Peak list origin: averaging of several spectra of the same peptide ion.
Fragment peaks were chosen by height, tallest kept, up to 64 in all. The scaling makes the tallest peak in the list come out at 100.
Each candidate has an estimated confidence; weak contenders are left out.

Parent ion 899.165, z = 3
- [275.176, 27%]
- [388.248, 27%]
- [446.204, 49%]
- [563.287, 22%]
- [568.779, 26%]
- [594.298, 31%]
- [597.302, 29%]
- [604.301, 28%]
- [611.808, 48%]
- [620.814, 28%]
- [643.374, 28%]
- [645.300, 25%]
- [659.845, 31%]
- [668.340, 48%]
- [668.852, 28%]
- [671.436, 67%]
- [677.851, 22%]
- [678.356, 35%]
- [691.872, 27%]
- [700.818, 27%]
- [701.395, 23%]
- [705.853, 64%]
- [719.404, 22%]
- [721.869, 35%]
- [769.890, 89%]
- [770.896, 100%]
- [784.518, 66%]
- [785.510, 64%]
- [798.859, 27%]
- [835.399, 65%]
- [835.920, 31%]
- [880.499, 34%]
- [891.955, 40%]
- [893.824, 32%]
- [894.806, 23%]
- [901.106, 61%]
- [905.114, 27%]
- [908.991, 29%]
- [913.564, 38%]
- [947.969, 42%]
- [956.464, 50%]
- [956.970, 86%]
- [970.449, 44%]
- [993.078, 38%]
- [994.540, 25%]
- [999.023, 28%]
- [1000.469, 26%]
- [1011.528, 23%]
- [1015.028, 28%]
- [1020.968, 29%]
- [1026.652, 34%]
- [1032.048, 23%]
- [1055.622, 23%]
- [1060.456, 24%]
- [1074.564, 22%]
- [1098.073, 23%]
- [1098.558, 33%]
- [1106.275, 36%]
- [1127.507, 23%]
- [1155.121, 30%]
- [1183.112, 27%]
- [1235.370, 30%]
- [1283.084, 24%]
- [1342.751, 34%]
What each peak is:
mz,ion
275.18,y2+
388.25,y3+
671.44,y6+
784.52,y7+
913.56,y8+
1026.65,y9+
643.37,y11++
1342.75,y12+
880.50,b9+
620.81,b13++
705.85,b15++
769.89,b16++
835.40,b17++
891.96,b18++
956.46,b19++
1098.07,b22++
719.40,y13-H2O++
568.78,b12-NH3++
611.81,b13-H2O++
668.34,b14-H2O++
668.85,b14-NH3++
947.97,b19-NH3++
785.51,y7+ isotope
956.97,b19++ isotope
1098.56,b22++ isotope
ID: SRPVGVNLGSADSLGQMLEIGLLLQK
Confidence: fairly confident
Other contenders: none
Modified residues: none; Calculated monoisotopic mass: 2694.4738 Da

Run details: In terms of species, the sample is from Zea mays. For these spectra the fragmentation method was CID.